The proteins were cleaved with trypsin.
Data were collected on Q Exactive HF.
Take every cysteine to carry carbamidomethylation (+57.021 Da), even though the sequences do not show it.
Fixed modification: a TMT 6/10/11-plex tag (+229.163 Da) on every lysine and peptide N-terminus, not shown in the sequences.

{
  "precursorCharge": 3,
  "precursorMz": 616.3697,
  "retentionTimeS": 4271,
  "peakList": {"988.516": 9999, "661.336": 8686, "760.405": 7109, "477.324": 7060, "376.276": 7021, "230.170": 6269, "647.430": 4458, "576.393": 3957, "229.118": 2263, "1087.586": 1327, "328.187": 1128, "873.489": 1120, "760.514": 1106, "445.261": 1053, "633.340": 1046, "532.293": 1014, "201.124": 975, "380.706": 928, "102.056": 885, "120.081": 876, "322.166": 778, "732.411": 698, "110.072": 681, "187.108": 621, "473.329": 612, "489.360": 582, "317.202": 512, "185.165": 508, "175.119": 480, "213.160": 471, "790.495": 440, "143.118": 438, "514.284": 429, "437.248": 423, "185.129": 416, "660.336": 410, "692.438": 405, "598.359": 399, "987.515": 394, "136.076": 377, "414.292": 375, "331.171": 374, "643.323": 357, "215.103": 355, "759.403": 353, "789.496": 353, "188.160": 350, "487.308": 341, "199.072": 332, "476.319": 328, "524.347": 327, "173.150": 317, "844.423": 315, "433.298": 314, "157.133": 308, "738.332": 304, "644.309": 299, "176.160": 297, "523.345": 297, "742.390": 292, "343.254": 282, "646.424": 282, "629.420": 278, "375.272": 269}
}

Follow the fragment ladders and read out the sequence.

The precursor m/z of 616.3697 at charge 3+ translates to a neutral mass of 1846.087 Da.

Beginning at water plus a proton (19.018), read the y ions from the C-terminus:
y1 376.276: +357.258 = K(+229.16)
y2 477.324: +101.048 = T
y3 576.393: +99.069 = V
y4 647.430: +71.037 = A
y5 760.514: +113.084 = L/I
What remains between the final y ion and the whole peptide (MH+)? 1086.58 = an unassigned stretch

The b-ion series, read from the N-terminus, with a start of 1.007 (one proton):
b1 317.202: +316.195 = S with the terminal +229.16
b2 445.261: +128.059 = Q
b3 532.293: +87.032 = S
b4 661.336: +129.043 = E
b5 760.405: +99.069 = V
b6 873.489: +113.084 = L/I
b7 988.516: +115.027 = D
b8 1087.586: +99.070 = V

Spectrum assigned to SQSEVIDVIAVTK (calc. 1846.082 Da). The masses do not tell L from I, so that choice is not read from the ladders.

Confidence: 99%
Annotated peaks: y1 = 376.276; y2 = 477.324; y3 = 576.393; y4 = 647.430; y5 = 760.514; b1 = 317.202; b2 = 445.261; b3 = 532.293; b4 = 661.336; b5 = 760.405; b6 = 873.489; b7 = 988.516; b8 = 1087.586; y4-H2O = 629.420; b3-H2O = 514.284; b4-H2O = 643.323; b4-NH3 = 644.309; b5-H2O = 742.390; a4 = 633.340; a5 = 732.411; internal IA-CO = 157.133; internal IA = 185.129; internal VI-CO = 185.165; internal DV-CO = 187.108; internal VT = 201.124; internal VI = 213.160; internal DV = 215.103; internal EV = 229.118; internal VID = 328.187; Imm-E = 102.056; tag ion = 230.170